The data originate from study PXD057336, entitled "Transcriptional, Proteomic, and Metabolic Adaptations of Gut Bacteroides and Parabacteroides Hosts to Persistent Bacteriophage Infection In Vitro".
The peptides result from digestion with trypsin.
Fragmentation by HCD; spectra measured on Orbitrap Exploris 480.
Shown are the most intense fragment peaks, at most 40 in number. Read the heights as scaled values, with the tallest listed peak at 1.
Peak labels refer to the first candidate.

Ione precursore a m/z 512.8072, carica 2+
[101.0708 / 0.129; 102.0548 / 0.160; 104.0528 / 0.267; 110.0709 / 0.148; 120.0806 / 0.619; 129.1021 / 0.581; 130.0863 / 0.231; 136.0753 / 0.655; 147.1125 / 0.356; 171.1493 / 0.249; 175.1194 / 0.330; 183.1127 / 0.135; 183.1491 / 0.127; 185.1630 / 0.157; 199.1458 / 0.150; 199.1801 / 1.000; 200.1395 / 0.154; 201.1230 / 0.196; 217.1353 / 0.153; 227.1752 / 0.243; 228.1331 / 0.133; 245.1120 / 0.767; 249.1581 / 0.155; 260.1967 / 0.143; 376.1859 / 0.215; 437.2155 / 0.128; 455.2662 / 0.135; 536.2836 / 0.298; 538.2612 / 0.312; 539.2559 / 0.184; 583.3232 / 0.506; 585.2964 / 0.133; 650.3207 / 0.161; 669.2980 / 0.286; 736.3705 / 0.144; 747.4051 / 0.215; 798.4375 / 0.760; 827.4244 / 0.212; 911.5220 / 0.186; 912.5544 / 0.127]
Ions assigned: y1 +K 147.1125, y2 +L 260.1967, y6 798.4375, y7 +I 911.5220, b2 +LI 227.1752, y1-H2O 129.1021, y1-NH3 130.0863, b6-H2O 747.4051, a2 199.1801, internal DLF 376.1859, Imm-F 120.0806, Imm-Y 136.0753
ID: LIDLFYLK
Match confidence: 0.75
Runners-up: ILYDFIIK - 0.20
Different peptides fit this precursor.
Observed mass: 1023.600 Da